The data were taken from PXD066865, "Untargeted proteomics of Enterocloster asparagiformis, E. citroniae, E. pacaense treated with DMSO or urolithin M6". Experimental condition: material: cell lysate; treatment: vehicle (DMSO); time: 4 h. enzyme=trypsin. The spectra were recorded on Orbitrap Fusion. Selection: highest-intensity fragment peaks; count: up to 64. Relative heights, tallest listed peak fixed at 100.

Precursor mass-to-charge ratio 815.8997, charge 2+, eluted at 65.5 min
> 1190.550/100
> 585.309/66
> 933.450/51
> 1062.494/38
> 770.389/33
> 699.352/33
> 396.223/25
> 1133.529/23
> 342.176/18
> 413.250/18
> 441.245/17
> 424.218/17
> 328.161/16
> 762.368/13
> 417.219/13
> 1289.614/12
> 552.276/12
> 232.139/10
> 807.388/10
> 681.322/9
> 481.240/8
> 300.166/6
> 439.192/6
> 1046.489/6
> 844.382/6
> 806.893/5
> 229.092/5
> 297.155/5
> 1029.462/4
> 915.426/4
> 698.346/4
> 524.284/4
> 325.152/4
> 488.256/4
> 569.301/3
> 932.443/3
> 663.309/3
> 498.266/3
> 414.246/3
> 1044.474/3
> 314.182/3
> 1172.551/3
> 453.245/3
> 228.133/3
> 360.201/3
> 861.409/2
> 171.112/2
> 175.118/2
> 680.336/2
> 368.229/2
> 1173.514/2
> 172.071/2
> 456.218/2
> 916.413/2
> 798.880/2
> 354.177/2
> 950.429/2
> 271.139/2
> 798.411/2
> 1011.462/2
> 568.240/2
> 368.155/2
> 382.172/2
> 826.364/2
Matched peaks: {"171.112": "b2", "172.071": "GN internal", "175.118": "y1", "228.133": "b3", "229.092": "GGN internal", "232.139": "y2", "271.139": "GNV internal", "314.182": "a4", "325.152": "b4-NH3", "328.161": "GGNV internal", "342.176": "b4", "354.177": "ANPA internal", "360.201": "y3", "413.250": "a5", "417.219": "y4", "424.218": "b5-NH3", "441.245": "b5", "481.240": "b6-NH3", "488.256": "y5", "498.266": "b6", "552.276": "b7-NH3", "569.301": "b7", "585.309": "y6", "680.336": "b8-H2O", "681.322": "b8-NH3", "698.346": "b8", "699.352": "y7", "770.389": "y8", "806.893": "precursor-H2O++", "807.388": "precursor-NH3++", "844.382": "b9-NH3", "861.409": "b9", "915.426": "b10-NH3", "932.443": "b10", "933.450": "y9", "1029.462": "b11-NH3", "1044.474": "y10-H2O", "1046.489": "b11", "1062.494": "y10", "1133.529": "y11", "1172.551": "y12-H2O", "1173.514": "y12-NH3", "1190.550": "y12", "1289.614": "y13"}
Interpretation: LGGNVGAEYANPAGQGR
Chance of being right: 99%
Chemical formula: C68H107N23O24 | Mass error: -0.7 ppm | Bonds covered: 15 of 16 | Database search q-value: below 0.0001 | Protein: 5'-nucleotidase, C-terminal domain protein (CLOSTASPAR_00285, C0CTI7) | Organism: [Clostridium] asparagiforme | Stretches of unproven order: L1-G2